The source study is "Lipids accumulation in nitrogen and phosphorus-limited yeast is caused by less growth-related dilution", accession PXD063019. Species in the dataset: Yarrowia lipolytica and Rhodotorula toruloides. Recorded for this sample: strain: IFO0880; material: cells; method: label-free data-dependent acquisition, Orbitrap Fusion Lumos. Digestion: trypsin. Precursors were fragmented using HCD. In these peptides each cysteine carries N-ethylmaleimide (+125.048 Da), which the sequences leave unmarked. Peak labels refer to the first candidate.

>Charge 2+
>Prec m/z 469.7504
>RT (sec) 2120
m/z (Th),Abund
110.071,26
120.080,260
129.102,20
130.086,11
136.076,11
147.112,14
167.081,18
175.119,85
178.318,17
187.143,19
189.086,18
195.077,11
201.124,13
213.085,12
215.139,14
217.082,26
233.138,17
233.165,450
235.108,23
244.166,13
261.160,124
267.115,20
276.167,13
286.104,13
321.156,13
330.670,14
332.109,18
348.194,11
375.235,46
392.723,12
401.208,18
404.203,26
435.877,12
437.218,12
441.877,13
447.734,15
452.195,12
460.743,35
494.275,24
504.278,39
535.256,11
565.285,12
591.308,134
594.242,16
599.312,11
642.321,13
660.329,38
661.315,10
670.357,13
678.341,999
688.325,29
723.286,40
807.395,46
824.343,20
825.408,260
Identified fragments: [(175.12, "y1"), (276.17, "y2"), (375.24, "y3"), (504.28, "y4"), (591.31, "y5"), (678.34, "y6"), (825.41, "y7"), (261.16, "b2"), (348.19, "b3"), (660.33, "y6-H2O"), (661.32, "y6-NH3"), (330.67, "y6-H2O++"), (807.40, "y7-H2O"), (404.20, "y7-H2O++"), (233.17, "a2"), (460.74, "prec-H2O++"), (189.09, "int. SE-CO"), (201.12, "int. VT"), (217.08, "int. SE"), (235.11, "int. FS"), (120.08, "imm F")]
Sequence: LFSSEVTR
Assignment confidence: almost certain
Mods: none
Elemental formula: C41H67N11O14
Calculated monoisotopic mass: 937.4869 Da
Precursor mass error: -0.7 ppm
Explained intensity: 83%
Precursor neutral mass: 937.486 Da
Residues the ladder does not order: none